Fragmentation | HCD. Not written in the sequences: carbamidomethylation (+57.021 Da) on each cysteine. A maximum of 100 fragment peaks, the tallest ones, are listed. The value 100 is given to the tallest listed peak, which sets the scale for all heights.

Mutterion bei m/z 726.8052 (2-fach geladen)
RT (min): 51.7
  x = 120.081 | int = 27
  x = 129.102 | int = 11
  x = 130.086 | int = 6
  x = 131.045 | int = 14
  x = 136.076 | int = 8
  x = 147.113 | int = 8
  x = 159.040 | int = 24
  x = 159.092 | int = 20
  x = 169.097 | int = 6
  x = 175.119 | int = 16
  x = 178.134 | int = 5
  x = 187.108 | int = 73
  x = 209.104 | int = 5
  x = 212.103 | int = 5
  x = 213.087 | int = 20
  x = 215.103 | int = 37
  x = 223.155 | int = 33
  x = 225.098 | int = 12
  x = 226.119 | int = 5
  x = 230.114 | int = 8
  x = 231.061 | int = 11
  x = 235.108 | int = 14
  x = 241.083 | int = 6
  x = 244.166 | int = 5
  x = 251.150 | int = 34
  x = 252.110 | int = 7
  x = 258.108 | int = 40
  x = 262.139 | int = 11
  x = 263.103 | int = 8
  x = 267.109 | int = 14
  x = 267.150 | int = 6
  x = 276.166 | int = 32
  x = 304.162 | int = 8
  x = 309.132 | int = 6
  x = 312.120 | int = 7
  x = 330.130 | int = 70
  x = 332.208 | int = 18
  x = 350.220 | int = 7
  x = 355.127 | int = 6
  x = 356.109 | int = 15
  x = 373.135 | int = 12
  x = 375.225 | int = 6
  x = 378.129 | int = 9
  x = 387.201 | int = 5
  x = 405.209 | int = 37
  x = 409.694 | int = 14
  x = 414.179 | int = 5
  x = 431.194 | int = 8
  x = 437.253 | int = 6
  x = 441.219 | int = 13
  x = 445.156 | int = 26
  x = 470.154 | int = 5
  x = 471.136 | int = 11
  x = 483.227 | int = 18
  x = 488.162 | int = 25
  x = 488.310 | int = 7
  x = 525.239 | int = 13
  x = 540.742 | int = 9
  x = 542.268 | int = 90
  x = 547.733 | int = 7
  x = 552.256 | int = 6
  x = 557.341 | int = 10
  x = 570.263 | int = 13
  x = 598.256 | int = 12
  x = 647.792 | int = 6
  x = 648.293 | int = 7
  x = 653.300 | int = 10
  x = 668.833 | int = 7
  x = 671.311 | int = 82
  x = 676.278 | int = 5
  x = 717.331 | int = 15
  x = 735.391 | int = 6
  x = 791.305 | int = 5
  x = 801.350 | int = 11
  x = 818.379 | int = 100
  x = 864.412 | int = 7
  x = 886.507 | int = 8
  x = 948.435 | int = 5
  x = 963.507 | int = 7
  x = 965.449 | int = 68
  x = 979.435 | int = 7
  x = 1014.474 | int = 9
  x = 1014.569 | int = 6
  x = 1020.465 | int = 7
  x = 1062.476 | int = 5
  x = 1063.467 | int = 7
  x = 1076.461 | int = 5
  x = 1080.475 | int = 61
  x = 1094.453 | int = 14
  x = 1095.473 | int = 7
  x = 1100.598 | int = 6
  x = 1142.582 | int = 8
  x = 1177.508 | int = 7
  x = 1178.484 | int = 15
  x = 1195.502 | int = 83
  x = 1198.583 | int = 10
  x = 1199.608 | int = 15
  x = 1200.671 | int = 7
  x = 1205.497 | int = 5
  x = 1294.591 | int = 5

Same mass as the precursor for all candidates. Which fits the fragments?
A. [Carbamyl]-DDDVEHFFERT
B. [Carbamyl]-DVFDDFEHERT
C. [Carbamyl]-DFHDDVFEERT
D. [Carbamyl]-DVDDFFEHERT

The answer is D, [Carbamyl]-DVDDFFEHERT. b and y ions with a match: 8 for A, 12 for B, 5 for C and 17 for D.

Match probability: 0.99
Interpreted peaks: 818.379 y6 | 542.268 y4 | 1195.502 y9 | 671.311 y5 | 187.108 VD-CO internal | 330.130 VDD internal | 965.449 y7 | 1080.475 y8 | 258.108 b2 | 215.103 VD internal | 405.209 y3 | 276.166 y2 | 120.081 Imm-F | 488.162 b4 | 159.040 b1 | 483.227 y7 2+ | 1178.484 y9-NH3 | 131.045 a1 | 235.108 DF-CO internal | 267.109 EH internal | 409.694 y6 2+ | 525.239 y4-NH3 | 598.256 y9 2+ | 373.135 b3 | 801.350 y6-NH3 | 231.061 DD internal | 653.300 y5-H2O | 378.129 DDF internal | 540.742 y8 2+ | 230.114 a2 | 263.103 DF internal | 648.293 y10 2+ 13C | 355.127 b3-H2O | 552.256 EHER internal | 647.792 y10 2+ | 414.179 FEH internal | 470.154 b4-H2O | 387.201 y3-H2O
Probable co-eluting peptide: HLVSPEALDLLDK (2+, m/z 725.40): 147.113 y1 | 251.150 b2 | 262.139 y2 | 350.220 b3 | 375.225 y3 | 437.253 b4 | 488.310 y4